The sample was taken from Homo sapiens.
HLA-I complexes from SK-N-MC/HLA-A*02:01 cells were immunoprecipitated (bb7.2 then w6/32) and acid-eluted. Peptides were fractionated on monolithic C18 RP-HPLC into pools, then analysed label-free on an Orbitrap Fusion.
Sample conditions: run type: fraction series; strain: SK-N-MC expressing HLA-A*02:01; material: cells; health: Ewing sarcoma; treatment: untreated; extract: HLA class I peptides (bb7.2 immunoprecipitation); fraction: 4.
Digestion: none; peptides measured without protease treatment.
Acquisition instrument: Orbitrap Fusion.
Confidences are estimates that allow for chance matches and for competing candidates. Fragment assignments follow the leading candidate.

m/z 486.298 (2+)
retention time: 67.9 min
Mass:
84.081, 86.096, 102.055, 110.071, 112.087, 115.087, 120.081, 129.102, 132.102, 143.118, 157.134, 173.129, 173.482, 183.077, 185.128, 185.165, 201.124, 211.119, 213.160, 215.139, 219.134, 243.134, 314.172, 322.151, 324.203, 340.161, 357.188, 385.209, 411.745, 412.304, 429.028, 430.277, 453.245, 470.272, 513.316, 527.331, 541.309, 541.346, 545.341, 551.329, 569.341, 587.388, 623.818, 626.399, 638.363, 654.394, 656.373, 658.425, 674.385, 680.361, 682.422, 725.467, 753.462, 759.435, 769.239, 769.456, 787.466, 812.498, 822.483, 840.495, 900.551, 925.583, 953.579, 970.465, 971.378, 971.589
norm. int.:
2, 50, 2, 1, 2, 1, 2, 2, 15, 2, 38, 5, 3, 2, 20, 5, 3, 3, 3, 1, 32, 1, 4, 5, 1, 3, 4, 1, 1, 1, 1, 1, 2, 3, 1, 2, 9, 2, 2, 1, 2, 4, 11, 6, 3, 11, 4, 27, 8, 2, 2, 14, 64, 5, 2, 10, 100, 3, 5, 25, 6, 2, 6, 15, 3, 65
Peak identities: 86.096 -> immonium L/I; 102.055 -> immonium E; 112.087 -> immonium R-NH3; 132.102 -> y1; 157.134 -> a2; 185.128 -> b2; 185.165 -> internal LV-CO; 201.124 -> y2-H2O; 213.160 -> internal LV; 215.139 -> internal LE-CO; 219.134 -> y2; 243.134 -> internal LE; 314.172 -> b3; 357.188 -> internal EAR; 385.209 -> b4; 411.745 -> b8-H2O^2; 470.272 -> internal LEAR; 513.316 -> a5; 541.309 -> b5; 587.388 -> y5; 626.399 -> a6; 654.394 -> b6; 658.425 -> y6; 725.467 -> a7; 753.462 -> b7; 769.456 -> y7-H2O; 787.466 -> y7; 812.498 -> a8; 822.483 -> b8-H2O; 840.495 -> b8; 900.551 -> y8; 971.589 -> precursor
Candidate peptides:
1. ALEARLVSL (99%)
Modified residues: none
Chemical formula: C43H78N12O13
Calculated monoisotopic mass: 970.5811 Da
Share of listed intensity explained: 83%
Bonds covered: 8 of 8
Species: Homo sapiens
Residues whose order the peaks leave open: none